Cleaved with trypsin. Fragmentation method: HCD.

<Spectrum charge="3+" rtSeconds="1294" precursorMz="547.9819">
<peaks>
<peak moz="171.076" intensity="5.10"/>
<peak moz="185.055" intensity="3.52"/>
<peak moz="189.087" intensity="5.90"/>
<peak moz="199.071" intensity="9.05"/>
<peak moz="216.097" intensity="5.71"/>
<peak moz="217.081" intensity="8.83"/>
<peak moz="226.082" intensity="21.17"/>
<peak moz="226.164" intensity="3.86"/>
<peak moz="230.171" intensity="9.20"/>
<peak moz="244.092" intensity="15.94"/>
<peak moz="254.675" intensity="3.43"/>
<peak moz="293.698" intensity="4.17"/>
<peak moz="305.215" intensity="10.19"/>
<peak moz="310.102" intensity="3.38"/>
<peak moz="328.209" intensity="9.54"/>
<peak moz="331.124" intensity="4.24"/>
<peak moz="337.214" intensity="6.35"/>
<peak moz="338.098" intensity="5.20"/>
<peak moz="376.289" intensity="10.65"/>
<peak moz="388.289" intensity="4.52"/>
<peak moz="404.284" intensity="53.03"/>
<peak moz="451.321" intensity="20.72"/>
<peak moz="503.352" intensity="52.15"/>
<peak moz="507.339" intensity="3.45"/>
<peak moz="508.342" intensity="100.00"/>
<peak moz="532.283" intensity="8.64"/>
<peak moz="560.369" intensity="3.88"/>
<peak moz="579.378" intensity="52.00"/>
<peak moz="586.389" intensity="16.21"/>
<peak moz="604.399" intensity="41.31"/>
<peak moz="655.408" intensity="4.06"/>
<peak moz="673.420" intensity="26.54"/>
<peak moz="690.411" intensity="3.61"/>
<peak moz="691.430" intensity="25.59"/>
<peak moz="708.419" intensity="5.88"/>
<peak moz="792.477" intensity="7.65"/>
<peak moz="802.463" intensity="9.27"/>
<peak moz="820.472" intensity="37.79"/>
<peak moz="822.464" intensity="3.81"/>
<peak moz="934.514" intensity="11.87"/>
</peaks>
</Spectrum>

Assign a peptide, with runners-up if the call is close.
[+304.2071]-VVTSENEAGK[+304.2071]
Probability: 99%

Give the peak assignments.
171.076	internal TS-H2O
189.087	internal TS
199.071	internal SE-H2O
216.097	internal EN-CO
217.081	internal SE
226.082	internal EN-H2O
226.164	y1^2
244.092	internal EN
254.675	y2^2
305.215	tag ion
331.124	internal SEN
376.289	a1
404.284	b1
451.321	y1
503.352	b2
508.342	y2
579.378	y3
586.389	b3-H2O
604.399	b3
673.420	b4-H2O
690.411	y4-H2O
691.430	b4
708.419	y4
792.477	a5
802.463	b5-H2O
820.472	b5
822.464	y5
934.514	b6

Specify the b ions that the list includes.
b1, b2, b3, b4, b5 and b6.

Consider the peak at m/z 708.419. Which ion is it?
m/z 708.419 is y4: the last 4 residues (EAGK), charge 1+.